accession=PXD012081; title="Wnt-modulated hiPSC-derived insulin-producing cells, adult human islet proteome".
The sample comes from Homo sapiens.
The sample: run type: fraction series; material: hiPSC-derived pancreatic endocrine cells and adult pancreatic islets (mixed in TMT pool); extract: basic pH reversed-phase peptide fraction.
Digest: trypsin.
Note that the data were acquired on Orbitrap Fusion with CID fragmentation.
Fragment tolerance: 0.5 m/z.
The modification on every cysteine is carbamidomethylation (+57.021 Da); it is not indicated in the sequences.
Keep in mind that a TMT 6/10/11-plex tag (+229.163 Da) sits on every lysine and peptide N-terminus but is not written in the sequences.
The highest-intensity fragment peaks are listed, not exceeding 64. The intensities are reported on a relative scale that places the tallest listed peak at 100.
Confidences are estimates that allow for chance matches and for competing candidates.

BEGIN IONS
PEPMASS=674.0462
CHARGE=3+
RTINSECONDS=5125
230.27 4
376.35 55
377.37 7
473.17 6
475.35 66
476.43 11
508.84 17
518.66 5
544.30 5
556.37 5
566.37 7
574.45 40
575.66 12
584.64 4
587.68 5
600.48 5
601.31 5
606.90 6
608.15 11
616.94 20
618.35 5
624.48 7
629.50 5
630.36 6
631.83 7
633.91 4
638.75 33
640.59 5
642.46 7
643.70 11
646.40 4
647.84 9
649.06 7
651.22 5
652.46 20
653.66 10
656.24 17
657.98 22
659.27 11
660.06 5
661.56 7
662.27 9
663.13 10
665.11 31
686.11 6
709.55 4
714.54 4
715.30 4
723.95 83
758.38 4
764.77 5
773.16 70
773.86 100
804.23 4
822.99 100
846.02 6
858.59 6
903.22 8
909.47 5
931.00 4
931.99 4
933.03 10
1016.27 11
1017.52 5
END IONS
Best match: VSQTEEIDTDVVVK
How sure: 0.99
Runners-up: nothing close
Mods: only the fixed ones
Elemental formula: C82[13C]8H152N18[15N]2O31
Share of listed intensity explained: 52%
Source protein: Vacuolar protein sorting-associated protein 54 (VPS54, Q9P1Q0)
Protein's organism: Homo sapiens
Ion assignments:
mz,ion
376.35,y1
377.37,y1 iso1
475.35,y2
476.43,y2 iso1
508.84,b7 2+
544.30,b3
566.37,b8 2+
574.45,y3
608.15,b9-H2O 2+
616.94,b9 2+
723.95,b11 2+
773.86,b12 2+
822.99,b13 2+